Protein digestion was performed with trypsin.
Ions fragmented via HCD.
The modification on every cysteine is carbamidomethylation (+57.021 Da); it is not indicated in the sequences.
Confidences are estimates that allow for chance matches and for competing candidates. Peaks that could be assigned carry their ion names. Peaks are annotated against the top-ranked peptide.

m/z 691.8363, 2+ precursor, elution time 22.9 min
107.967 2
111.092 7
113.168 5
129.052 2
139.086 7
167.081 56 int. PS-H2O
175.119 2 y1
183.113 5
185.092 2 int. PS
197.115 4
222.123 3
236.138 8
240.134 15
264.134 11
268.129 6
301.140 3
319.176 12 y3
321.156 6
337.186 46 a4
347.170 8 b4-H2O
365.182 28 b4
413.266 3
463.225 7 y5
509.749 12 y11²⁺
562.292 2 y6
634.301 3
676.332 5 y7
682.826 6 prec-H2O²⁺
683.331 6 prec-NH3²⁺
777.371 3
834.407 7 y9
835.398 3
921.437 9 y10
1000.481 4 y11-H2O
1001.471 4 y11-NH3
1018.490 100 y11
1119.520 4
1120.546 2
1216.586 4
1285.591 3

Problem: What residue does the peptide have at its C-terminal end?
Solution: It is arginine (R).

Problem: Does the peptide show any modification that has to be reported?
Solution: The answer is yes: acetylation on the N-terminus.

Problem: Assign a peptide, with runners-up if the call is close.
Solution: {"[+42.0106]-PGPAPSGTNVGSSGR": 0.99}

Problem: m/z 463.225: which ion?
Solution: Ion: y5. m/z: 463.225. Corresponds to the last 5 residues (GSSGR), charge 1+.

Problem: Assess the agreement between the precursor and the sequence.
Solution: The deviation from the calculated m/z of 691.8366 is -0.4 ppm.